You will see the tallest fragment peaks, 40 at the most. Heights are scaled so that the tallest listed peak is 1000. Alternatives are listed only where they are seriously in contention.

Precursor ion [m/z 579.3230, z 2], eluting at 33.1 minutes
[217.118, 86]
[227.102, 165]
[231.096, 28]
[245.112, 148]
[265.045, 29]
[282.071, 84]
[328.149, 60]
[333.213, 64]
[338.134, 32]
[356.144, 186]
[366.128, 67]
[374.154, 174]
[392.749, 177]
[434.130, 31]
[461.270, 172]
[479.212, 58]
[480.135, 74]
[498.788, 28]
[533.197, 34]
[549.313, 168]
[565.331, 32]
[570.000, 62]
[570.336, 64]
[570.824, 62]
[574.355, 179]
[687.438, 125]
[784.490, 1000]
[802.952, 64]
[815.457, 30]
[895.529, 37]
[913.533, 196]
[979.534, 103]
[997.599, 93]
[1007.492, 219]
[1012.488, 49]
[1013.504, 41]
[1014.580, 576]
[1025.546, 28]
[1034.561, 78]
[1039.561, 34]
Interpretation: [+42.0106]-TTEPLISLNK (very high)
Modifications: acetylation on the N-terminus
Precursor mass error: -2.2 ppm
Bonds covered: 6 of 9
From protein: Hydrocephalus-inducing protein homolog (HYDIN, Q4G0P3)
Residues: 4079-4088
Protein's organism: Homo sapiens
Identified fragments: 461.270 y4, 574.355 y5 +I, 687.438 y6 +L, 784.490 y7 +P, 392.749 y7 2+, 913.533 y8 +E, 1014.580 y9 +T, 245.112 b2 +[+42.0106]-TT, 374.154 b3 +E, 895.529 y8-H2O, 498.788 y9-H2O 2+, 227.102 b2-H2O, 356.144 b3-H2O, 217.118 a2, 231.096 TE internal, 328.149 TEP internal

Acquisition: Derived from Homo sapiens. The sample: strain: BT-474; material: cultured breast cancer cells; extract: full proteome, hydrophilic strong anion exchange fractionation; fraction: 15. Proteolytic enzyme: trypsin. MS/MS fragmentation: HCD.